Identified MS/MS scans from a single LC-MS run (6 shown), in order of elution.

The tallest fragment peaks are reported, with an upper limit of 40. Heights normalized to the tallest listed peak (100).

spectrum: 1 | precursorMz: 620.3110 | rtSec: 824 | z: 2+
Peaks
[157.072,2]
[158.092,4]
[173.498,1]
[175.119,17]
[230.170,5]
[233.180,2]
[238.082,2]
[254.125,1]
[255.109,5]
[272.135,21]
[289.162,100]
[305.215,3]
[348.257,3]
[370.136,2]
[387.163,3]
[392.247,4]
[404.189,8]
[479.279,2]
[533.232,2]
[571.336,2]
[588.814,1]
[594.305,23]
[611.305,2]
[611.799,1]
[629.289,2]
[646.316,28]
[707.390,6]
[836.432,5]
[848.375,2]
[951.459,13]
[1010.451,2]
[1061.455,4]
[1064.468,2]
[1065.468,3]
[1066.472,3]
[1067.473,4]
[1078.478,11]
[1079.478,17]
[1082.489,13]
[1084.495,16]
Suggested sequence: (tmtpro)-SSDLEDNR, probability 99%
Formula: C43[13C]7H83N13[15N]2O21
Bond coverage: 7 of 7
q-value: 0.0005
Interpreted peaks: [(289.162, "y2"), (646.316, "y5"), (594.305, "b3"), (272.135, "y2-NH3"), (175.119, "y1"), (951.459, "b6"), (404.189, "y3"), (707.390, "b4"), (836.432, "b5"), (392.247, "b1"), (158.092, "y1-NH3"), (387.163, "y3-NH3"), (305.215, "cleaved tag"), (848.375, "y7"), (611.305, "p-H2O 2+"), (533.232, "y4"), (479.279, "b2"), (629.289, "y5-NH3"), (611.799, "p-NH3 2+")]

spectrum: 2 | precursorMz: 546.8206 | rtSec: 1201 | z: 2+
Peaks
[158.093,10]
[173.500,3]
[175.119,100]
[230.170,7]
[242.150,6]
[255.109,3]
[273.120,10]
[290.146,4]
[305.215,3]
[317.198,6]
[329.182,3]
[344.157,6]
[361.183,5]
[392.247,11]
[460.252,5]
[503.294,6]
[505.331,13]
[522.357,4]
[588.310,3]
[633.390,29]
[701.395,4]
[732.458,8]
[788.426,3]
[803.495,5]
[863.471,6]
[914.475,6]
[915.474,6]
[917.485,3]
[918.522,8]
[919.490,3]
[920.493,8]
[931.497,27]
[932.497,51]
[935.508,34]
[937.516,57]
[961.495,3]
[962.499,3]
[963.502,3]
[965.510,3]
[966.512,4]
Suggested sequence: (tmtpro)-SLQVADR, probability 99%
Formula: C40[13C]7H82N12[15N]2O15
Bond coverage: 6 of 6
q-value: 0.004
Interpreted peaks: [(175.119, "y1"), (633.390, "b3"), (505.331, "b2"), (392.247, "b1"), (158.093, "y1-NH3"), (273.120, "y2-NH3"), (918.522, "b6"), (732.458, "b4"), (242.150, "internal LQ"), (344.157, "y3-NH3"), (460.252, "y4"), (361.183, "y3"), (803.495, "b5"), (290.146, "y2"), (701.395, "y6"), (305.215, "cleaved tag"), (588.310, "y5")]

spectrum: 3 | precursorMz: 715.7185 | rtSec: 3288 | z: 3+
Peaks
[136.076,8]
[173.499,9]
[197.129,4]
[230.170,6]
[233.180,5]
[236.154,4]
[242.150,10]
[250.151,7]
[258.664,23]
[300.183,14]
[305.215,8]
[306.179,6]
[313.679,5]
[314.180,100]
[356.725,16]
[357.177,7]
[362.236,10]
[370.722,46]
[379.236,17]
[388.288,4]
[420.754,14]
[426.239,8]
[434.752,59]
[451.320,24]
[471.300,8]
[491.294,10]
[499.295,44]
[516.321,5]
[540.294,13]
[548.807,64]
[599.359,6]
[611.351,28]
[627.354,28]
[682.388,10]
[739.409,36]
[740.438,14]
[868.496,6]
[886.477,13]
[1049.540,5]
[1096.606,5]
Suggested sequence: (tmtpro)-GHQLQLDYFGAC(cam)K(tmtpro), probability 99%
Formula: C84[13C]14H151N21[15N]4O26S
Bond coverage: 12 of 12
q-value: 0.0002
Interpreted peaks: [(314.180, "b3 2+"), (548.807, "b7 2+"), (434.752, "b5 2+"), (370.722, "b4 2+"), (499.295, "b2"), (739.409, "y4"), (611.351, "y2"), (627.354, "b3"), (451.320, "y1"), (740.438, "b4"), (886.477, "y5"), (540.294, "b7-NH3 2+"), (491.294, "b6 2+"), (682.388, "y3"), (242.150, "internal QL"), (362.236, "b1"), (471.300, "a2"), (305.215, "cleaved tag"), (426.239, "b5-NH3 2+"), (136.076, "immonium Y"), (357.177, "internal QLD"), (250.151, "b2 2+"), (599.359, "a3"), (306.179, "y2 2+"), (868.496, "b5"), (1049.540, "y6"), (1096.606, "b7")]

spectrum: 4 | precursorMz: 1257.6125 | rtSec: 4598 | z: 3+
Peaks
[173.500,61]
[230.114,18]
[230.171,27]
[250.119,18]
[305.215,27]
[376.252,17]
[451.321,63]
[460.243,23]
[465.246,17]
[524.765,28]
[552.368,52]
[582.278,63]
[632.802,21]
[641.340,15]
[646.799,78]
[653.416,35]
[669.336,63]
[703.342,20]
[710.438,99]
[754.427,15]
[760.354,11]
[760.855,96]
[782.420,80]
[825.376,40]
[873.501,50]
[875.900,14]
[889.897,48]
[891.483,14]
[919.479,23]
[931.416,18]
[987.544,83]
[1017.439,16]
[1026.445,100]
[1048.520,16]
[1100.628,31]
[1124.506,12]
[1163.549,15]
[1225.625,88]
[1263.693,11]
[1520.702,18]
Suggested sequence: (tmtpro)-C(cam)GFIHEDELDEETGDITQNYINYGTTK(tmtpro), probability 90%
Formula: C151[13C]14H250N36[15N]4O58S
Bond coverage: 20 of 26
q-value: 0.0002
Interpreted peaks: [(1026.445, "b15 2+"), (710.438, "y4"), (760.855, "b10 2+"), (987.544, "y6"), (782.420, "b4"), (646.799, "b8 2+"), (451.321, "y1"), (582.278, "b7 2+"), (669.336, "b3"), (552.368, "y2"), (873.501, "y5"), (889.897, "b12 2+"), (825.376, "b11 2+"), (653.416, "y3"), (1100.628, "y7"), (524.765, "b6 2+"), (305.215, "cleaved tag"), (460.243, "b5 2+"), (919.479, "b5"), (703.342, "b9 2+"), (230.114, "internal TQ"), (1520.702, "b10"), (931.416, "b13-H2O 2+"), (465.246, "b1"), (1017.439, "b15-H2O 2+"), (1048.520, "b6"), (754.427, "a4"), (641.340, "a3"), (1163.549, "b7"), (891.483, "a5"), (1124.506, "b17-H2O 2+"), (1263.693, "y8")]

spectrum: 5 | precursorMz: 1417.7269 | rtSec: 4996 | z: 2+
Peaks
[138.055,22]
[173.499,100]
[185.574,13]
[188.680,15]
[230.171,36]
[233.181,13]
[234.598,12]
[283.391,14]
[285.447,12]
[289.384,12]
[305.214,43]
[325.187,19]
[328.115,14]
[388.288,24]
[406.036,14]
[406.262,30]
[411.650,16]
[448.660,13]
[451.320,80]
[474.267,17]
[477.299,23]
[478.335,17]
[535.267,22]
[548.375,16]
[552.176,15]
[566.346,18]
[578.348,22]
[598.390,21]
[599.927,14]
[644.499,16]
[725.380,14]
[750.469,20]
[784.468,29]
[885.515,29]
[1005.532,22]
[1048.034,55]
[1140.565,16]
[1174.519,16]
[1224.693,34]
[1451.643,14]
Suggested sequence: (tmtpro)-TATM(ox)LC(cam)AASGNPDPEITWFK(tmtpro), probability 99%
Formula: C113[13C]14H198N26[15N]4O38S2
Bond coverage: 10 of 19
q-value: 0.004
Interpreted peaks: [(451.320, "y1"), (305.214, "cleaved tag"), (1224.693, "y7"), (406.262, "b1"), (885.515, "y4"), (784.468, "y3"), (477.299, "b2"), (1005.532, "b7-CH4SO"), (578.348, "b3"), (598.390, "y2"), (1140.565, "b8"), (725.380, "b4")]

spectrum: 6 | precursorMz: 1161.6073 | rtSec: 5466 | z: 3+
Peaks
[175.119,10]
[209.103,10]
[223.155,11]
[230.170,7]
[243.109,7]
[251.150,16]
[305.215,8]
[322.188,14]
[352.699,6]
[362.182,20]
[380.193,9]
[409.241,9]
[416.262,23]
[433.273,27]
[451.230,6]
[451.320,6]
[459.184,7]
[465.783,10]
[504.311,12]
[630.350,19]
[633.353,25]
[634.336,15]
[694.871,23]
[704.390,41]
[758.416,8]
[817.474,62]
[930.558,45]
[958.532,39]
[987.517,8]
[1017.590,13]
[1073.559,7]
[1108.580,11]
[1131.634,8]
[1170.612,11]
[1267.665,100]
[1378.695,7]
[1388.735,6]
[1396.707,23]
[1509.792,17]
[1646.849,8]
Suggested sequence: (tmtpro)-QAEAILSNQEYTLAHLEPPDSLAAAEAGIR, probability 99%
Formula: C146[13C]7H245N39[15N]2O51
Bond coverage: 19 of 29
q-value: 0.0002
Interpreted peaks: [(1267.665, "y13"), (817.474, "b5"), (930.558, "b6"), (704.390, "b4"), (958.532, "y10"), (433.273, "b1"), (633.353, "b3"), (416.262, "y4"), (1396.707, "y14"), (362.182, "internal HLE-H2O"), (1509.792, "y15"), (251.150, "internal HL"), (634.336, "y13 2+"), (322.188, "internal LAH"), (1017.590, "b7"), (504.311, "b2"), (1108.580, "b17 2+"), (1170.612, "y12"), (223.155, "internal HL-CO"), (209.103, "internal AH"), (175.119, "y1"), (380.193, "internal HLE"), (987.517, "b15 2+"), (1646.849, "y16"), (1131.634, "b8"), (305.215, "cleaved tag"), (758.416, "y8"), (459.184, "internal SNQE"), (243.109, "internal NQ"), (1378.695, "y14-H2O"), (1073.559, "y11"), (1388.735, "b10"), (451.230, "internal AHLE")]

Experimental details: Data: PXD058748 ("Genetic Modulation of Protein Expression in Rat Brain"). Sample origin: Rattus norvegicus. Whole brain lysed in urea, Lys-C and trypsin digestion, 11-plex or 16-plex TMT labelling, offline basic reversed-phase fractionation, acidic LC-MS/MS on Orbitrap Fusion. Recorded for this sample: material: whole brain. Protease used: trypsin. The measurements used Orbitrap Fusion as the mass spectrometer and HCD for fragmentation.